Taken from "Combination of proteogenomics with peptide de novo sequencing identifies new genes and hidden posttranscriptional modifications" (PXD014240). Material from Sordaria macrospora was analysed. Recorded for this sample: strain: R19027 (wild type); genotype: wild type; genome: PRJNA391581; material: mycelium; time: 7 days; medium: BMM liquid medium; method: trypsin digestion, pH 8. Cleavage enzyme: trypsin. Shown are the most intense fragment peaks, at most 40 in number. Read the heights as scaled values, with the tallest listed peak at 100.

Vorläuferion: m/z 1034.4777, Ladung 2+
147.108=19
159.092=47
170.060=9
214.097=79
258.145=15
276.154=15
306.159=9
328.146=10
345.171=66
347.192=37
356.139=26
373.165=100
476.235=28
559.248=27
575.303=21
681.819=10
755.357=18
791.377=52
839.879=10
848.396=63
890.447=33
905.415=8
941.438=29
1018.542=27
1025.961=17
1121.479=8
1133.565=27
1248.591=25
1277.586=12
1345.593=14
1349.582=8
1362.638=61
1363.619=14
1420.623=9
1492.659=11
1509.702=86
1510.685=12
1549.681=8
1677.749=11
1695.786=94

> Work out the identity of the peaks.
y2 (276.154) | y3 (347.192) | y4 (476.235) | y5 (575.303) | y7 (791.377) | y8 (890.447) | y9 (1018.542) | y10 (1133.565) | y11 (1248.591) | y12 (1362.638) | y12^2+ (681.819) | y13 (1509.702) | y13^2+ (755.357) | y14 (1695.786) | y14^2+ (848.396) | y15^2+ (941.438) | b2 (373.165) | b3 (559.248) | y2-H2O (258.145) | y14-NH3^2+ (839.879) | a2 (345.171) | precursor-NH3^2+ (1025.961) | immonium W (159.092)

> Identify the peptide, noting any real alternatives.
1) WWWFNDDKVSEVEAEK - 99%

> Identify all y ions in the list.
y2, y3, y4, y5, y7, y8, y9, y10, y11, y12, y13, y14 and y15.

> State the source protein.
Ubiquitin carboxyl-terminal hydrolase (SMACR_06800, A0A8S8ZPZ3), residues 504 to 519.

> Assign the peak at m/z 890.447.
Peak m/z 890.447 -> y8: the last 8 residues (VSEVEAEK), charge 1+.